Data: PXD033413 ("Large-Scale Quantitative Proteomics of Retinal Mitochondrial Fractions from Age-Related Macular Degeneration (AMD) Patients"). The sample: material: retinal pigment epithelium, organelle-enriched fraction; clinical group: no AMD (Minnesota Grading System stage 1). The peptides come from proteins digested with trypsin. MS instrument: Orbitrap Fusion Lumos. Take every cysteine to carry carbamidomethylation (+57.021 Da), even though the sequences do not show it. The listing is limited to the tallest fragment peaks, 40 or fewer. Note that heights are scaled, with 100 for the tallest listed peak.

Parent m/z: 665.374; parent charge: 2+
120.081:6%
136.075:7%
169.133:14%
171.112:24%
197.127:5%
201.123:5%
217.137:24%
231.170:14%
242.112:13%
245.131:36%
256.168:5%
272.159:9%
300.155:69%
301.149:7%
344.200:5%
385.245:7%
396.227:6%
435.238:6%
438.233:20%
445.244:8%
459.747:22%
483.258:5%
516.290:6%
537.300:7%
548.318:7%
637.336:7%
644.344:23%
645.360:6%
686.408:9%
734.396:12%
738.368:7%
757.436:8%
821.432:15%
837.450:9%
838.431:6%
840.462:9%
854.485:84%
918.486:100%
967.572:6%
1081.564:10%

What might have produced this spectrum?
LMVTGAAPVSATVL - secure, 99%

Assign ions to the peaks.
m/z 231.170: y2 +VL
m/z 686.408: y7
m/z 757.436: y8 +A
m/z 245.131: b2 +LM
m/z 344.200: b3 +V
m/z 445.244: b4 +T
m/z 644.344: b7 +GAA
m/z 840.462: b9 +PV
m/z 385.245: y4-H2O
m/z 1081.564: b12-H2O
m/z 217.137: a2
m/z 272.159: internal-ATV
m/z 301.149: internal-TGAA

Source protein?
Long-chain-fatty-acid--CoA ligase 1 (ACSL1, P33121), residues 430 to 443.